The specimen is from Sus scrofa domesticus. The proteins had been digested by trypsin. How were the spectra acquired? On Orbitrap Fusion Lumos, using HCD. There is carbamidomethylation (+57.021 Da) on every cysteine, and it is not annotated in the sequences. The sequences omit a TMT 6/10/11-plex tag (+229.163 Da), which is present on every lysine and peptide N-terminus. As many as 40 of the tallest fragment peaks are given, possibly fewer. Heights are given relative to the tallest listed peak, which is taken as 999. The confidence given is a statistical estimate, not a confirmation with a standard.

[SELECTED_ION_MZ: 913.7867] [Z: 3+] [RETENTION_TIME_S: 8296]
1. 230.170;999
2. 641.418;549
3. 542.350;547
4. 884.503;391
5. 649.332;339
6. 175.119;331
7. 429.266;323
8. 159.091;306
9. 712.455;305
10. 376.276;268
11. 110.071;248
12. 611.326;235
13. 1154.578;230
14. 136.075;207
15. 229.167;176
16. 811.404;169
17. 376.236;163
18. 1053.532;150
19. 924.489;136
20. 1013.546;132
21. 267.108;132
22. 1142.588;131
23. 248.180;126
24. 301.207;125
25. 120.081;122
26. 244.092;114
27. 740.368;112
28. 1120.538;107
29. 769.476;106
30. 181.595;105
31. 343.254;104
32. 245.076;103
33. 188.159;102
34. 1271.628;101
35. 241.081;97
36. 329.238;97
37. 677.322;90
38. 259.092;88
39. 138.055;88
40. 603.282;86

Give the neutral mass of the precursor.
Mass (neutral) 2738.338 Da, computed as (m/z − 1.00728) × 3.

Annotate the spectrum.
230.170 is cleaved tag; 641.418 is b_4; 542.350 is b_3; 884.503 is b_7; 175.119 is y_1; 429.266 is b_2; 159.091 is immonium W; 712.455 is b_5; 110.071 is immonium H; 611.326 is y_5; 1154.578 is y_10; 811.404 is y_7; 1053.532 is y_9; 924.489 is y_8; 1013.546 is b_8; 267.108 is int EH; 1142.588 is b_9; 301.207 is b_1; 244.092 is int AGD; 740.368 is y_6; 769.476 is b_6; 245.076 is int DE; 1271.628 is b_10; 241.081 is int EE-H2O; 259.092 is int EE

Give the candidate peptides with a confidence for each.
AQLVAGDEEEAGWTELAEHEVAR
Est. probability: 0.99